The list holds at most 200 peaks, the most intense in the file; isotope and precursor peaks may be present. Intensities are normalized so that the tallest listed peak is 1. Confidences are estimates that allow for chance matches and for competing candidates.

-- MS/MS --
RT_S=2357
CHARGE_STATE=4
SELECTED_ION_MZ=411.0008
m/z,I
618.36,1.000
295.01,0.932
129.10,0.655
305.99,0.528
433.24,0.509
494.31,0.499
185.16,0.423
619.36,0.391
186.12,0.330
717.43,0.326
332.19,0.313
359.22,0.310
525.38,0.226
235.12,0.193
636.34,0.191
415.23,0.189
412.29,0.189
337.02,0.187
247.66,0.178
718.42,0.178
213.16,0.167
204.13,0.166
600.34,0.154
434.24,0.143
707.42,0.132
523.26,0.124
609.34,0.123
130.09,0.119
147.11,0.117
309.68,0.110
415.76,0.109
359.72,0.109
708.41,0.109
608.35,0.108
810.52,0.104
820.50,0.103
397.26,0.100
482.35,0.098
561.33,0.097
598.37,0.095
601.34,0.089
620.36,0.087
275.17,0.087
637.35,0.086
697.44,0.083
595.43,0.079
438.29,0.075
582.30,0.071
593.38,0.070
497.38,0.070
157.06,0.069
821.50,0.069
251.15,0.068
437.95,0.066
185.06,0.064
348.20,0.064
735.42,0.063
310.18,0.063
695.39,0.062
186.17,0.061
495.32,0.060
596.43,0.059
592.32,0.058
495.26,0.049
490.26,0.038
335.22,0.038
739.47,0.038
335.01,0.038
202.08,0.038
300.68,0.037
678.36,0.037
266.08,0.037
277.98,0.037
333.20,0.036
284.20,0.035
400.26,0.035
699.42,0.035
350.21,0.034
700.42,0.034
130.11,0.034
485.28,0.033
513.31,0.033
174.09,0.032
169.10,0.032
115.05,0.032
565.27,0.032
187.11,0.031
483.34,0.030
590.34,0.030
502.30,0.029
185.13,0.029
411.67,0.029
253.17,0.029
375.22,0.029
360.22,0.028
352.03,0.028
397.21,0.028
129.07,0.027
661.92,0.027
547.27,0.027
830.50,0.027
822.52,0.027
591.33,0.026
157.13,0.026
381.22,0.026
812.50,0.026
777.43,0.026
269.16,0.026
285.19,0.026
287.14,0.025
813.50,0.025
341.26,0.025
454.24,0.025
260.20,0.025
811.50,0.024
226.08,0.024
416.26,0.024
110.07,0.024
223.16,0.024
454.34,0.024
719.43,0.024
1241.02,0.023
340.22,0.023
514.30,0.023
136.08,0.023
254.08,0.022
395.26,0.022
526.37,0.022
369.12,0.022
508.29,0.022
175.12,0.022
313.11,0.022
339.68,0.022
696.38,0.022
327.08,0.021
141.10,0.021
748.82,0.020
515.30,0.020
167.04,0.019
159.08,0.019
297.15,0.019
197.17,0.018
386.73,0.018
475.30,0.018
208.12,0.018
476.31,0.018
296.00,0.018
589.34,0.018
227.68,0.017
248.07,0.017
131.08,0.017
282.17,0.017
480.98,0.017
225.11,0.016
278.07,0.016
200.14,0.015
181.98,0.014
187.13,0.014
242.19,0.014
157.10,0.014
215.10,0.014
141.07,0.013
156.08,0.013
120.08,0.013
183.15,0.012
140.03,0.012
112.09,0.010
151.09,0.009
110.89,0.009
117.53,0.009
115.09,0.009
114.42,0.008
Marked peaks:
ion	m/z
immonium R-NH3	112.09
y1-H2O	129.10
y1-NH3	130.09
y1-H2O isotope	130.11
y1	147.11
a2	174.09
b2-NH3	185.06
y2-H2O	186.12
y2-NH3	187.11
y2-H2O isotope	187.13
b2	202.08
y2	204.13
y5-H2O++	208.12
y3	275.17
internal VGK	285.19
internal TGAG	287.14
y7-H2O++	300.68
y7++	309.68
y7++ isotope	310.18
b3-NH3	313.11
y4	332.19
y4 isotope	333.20
y8-H2O++	350.21
y8++	359.22
y8++ isotope	359.72
y8++ 2nd isotope	360.22
y12+++	400.26
y5-H2O	415.23
y9++	415.76
y9++ isotope	416.26
y5	433.24
y5 isotope	434.24
y13+++	437.95
y13+++ isotope	438.29
internal LRIV	482.35
internal SQLR	485.28
y6	561.33
b5-NH3	582.30
y7-H2O	600.34
y7-H2O isotope	601.34
y7	618.36
y7 isotope	619.36
y7 2nd isotope	620.36
b6-NH3	695.39
y8-H2O	699.42
y8	717.43
y9-H2O	812.50
y9-H2O isotope	813.50
y9	830.50
Candidate: NSQLRIVLVGKTGAGK - 99%
Mods: none; Elemental formula: C71H129N23O21; Precursor mass error: +0.5 ppm; Intensity explained: 45%; Cleavages seen: 12 of 15; Stretches of unproven order: N1-S2, R5-V7

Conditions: The sample was prepared from Homo sapiens. Digest: trypsin. Which fragmentation method? HCD.